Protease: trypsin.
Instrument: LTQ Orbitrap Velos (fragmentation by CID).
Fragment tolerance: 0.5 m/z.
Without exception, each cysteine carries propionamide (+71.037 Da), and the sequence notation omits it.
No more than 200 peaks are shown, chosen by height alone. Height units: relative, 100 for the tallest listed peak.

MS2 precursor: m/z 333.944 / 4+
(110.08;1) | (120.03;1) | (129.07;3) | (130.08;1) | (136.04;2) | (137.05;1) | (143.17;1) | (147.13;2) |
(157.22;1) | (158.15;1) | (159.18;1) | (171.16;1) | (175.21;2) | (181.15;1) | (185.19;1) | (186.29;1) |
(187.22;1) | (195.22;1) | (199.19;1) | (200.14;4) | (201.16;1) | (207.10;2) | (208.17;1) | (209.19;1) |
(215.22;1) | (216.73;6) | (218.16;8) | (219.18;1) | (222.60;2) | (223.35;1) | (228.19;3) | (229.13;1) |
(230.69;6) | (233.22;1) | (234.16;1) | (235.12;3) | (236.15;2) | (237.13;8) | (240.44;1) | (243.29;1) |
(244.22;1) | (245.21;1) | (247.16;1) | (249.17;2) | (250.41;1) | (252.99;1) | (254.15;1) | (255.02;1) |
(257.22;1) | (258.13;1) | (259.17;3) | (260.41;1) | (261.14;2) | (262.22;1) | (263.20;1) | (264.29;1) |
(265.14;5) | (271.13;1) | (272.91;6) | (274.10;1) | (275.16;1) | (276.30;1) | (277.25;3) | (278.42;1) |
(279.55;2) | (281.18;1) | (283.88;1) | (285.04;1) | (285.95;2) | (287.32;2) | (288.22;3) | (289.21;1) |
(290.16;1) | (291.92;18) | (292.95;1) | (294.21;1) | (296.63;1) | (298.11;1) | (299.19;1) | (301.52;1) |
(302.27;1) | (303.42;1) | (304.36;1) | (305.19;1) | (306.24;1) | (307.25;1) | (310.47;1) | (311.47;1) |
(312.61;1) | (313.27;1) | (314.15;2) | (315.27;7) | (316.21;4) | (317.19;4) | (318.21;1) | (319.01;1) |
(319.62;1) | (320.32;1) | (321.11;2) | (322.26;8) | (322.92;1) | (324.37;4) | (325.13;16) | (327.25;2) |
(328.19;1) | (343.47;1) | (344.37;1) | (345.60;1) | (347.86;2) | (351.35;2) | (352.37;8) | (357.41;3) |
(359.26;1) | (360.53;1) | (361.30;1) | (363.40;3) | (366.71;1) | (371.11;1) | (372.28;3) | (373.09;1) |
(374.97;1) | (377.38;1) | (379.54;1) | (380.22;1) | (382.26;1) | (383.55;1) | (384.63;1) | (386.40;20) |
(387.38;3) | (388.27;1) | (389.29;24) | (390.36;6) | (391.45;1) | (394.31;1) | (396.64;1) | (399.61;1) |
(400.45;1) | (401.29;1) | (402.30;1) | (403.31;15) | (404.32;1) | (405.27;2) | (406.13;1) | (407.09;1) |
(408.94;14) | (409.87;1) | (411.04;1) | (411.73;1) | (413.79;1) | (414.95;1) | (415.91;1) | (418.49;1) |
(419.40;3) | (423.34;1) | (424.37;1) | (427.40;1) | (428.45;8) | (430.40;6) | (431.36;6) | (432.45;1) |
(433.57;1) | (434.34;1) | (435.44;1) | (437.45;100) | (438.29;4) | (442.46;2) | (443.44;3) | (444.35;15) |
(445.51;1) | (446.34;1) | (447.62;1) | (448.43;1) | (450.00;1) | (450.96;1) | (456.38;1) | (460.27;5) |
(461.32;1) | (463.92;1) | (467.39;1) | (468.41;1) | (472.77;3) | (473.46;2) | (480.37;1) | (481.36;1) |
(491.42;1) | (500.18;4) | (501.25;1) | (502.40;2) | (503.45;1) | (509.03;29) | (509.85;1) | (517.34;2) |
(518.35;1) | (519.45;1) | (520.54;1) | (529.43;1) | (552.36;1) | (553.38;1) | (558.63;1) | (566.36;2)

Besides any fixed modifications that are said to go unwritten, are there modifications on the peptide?
Nope.

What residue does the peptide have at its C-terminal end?
Lysine, written K.

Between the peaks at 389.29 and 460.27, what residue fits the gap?
With a residue mass of 71.04, alanine (A) matches the gap of 70.98.

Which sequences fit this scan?
1. KYPAGLKEEVAK, 99%

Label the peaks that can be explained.
y2 (218.16), y7²⁺ (408.94), y8²⁺ (437.45), b3 (389.29), b4 (460.27), b5 (517.34), b8²⁺ (444.35), b9²⁺ (509.03), y8³⁺ or b2 (291.92), b3 iso1 (390.36), b4 iso1 (461.32), b5 iso1 (518.35)

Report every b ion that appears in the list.
b3, b4, b5, b8 and b9.